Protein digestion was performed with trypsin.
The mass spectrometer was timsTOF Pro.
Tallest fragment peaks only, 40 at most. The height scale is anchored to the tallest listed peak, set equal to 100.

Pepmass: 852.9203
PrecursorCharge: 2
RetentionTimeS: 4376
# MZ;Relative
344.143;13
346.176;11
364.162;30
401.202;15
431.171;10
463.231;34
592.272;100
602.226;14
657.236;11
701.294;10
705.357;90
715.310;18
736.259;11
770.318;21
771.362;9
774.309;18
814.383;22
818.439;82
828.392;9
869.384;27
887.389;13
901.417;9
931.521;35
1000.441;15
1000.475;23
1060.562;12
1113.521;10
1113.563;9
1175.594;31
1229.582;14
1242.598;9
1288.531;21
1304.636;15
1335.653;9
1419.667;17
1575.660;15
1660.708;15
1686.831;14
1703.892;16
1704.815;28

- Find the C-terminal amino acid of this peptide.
  Lysine (K)

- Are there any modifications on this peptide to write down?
  Yes, modified as follows: carbamidomethylation on C13.

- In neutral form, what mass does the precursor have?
  Mass (neutral) 1703.826 Da, computed as (m/z − 1.00728) × 2.

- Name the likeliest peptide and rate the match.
  VSVDEDELLIEVC[Carbamidomethyl]GK, probability 0.99

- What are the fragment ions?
  int(VDE): 344.14
y3: 364.16
b4: 401.20
y4: 463.23
y5: 592.27
y6: 705.36
b7: 774.31
y7: 818.44
b8-H2O: 869.38
b8: 887.39
y8: 931.52
b9: 1000.48
y9: 1060.56
b10: 1113.56
y10: 1175.59
b11: 1242.60
y11: 1304.64
y12: 1419.67
parent: 1704.82
Probably co-isolated: M[Oxidation]VVFVIDNSYSMVGK, charge 2, m/z 852.92; its peaks: b3 346.18, y7 771.36, y9 1000.44, y10 1113.52